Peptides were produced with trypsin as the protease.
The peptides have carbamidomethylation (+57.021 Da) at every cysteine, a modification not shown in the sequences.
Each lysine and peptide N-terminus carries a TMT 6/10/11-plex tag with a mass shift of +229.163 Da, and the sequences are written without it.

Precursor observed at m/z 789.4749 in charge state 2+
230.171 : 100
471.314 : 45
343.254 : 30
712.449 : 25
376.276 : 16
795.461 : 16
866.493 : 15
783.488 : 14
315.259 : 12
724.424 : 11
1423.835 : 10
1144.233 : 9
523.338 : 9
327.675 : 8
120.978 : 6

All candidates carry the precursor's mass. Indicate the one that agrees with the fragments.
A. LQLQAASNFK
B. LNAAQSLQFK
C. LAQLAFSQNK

The peptide is LQLQAASNFK (A).

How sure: 0.99
Assigned peaks:
whole tag 230.171
a1 315.259
b1 343.254
y1 376.276
b2 471.314
y2 523.338
b4 712.449
y4 724.424
b5 783.488
y5 795.461
y6 866.493